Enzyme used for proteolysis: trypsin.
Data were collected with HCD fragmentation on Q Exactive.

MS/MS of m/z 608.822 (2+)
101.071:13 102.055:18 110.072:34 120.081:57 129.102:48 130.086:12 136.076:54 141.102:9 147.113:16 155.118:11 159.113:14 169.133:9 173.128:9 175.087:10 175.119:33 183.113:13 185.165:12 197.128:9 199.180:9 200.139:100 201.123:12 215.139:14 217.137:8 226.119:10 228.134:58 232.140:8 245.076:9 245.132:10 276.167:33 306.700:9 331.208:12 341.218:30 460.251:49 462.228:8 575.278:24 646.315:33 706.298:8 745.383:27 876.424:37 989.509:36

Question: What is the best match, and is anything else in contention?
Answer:
1) NILMVAN[+0.9840]EVGR	near certain

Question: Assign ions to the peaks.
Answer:
200.139	a2+
228.134	b2+
460.251	y4+
876.424	y8+
989.509	y9+
646.315	y6+
175.119	y1+
341.218	b3+
745.383	y7+
575.278	y5+
102.055	imm E
331.208	y3+
245.132	internal LM
245.076	internal N[+0.9840]E
217.137	internal LM-CO
232.140	y2+